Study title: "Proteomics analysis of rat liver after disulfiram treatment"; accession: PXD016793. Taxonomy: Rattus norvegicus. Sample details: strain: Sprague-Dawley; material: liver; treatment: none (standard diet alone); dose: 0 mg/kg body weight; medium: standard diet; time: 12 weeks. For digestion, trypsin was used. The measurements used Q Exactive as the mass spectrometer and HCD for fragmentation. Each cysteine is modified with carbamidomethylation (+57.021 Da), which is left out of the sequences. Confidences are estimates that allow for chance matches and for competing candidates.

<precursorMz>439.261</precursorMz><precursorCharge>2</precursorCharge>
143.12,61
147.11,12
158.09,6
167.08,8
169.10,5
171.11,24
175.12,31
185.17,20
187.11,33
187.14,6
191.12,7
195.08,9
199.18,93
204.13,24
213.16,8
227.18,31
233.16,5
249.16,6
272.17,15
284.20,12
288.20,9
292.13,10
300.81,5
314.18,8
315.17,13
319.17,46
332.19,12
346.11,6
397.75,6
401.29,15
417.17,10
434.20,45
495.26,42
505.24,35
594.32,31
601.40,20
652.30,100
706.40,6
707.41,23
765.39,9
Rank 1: GLLVYQGK, almost certain, 99%
PTMs: none; Molecular formula: C41H68N10O11; Monoisotopic mass: 876.5069 Da; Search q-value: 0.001; Protein match: NADH-cytochrome b5 reductase 3 (Cyb5r3, P20070); Protein positions: 147-154; Observed mass: 876.507 Da; Peptide ends: one end was not made by the enzyme
Interpreted peaks: [(143.12, "a(2)"), (147.11, "y(1)"), (171.11, "b(2)"), (187.11, "y(2)-NH3"), (204.13, "y(2)"), (284.20, "b(3)"), (314.18, "y(3)-H2O"), (315.17, "y(3)-NH3"), (332.19, "y(3)"), (495.26, "y(4)"), (594.32, "y(5)"), (707.41, "y(6)")]